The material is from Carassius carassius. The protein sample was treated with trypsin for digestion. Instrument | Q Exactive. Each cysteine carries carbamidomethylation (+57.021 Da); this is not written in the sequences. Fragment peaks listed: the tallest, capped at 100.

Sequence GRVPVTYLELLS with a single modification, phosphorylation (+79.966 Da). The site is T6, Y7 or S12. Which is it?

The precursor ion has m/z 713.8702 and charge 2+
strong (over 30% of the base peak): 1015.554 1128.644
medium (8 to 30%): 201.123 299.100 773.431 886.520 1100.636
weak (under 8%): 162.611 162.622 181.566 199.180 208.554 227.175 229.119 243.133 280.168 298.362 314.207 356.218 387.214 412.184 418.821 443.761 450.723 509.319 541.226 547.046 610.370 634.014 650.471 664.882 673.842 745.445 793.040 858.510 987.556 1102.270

S12, not Y7, is consistent with b8+ at 886.520, b9+ at 1015.554 and b10+ at 1128.644. When tested against b8+ at 886.520, b9+ at 1015.554 and b10+ at 1128.644, the placement at S12 holds and the placement at T6 does not. The residue carrying it is S12: GRVPVTYLELLS(ph).

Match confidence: 99%
Ion assignments: 199.180 int. LL-CO, 201.123 y2-H3PO4+, 227.175 int. LL, 243.133 int. LE, 299.100 y2+, 314.207 y3-H3PO4+, 356.218 int. LEL, 412.184 y3+, 443.761 b8++, 509.319 b5+, 541.226 y4+, 610.370 b6+, 664.882 parent-H3PO4++, 773.431 b7+, 886.520 b8+, 987.556 a9+, 1015.554 b9+, 1128.644 b10+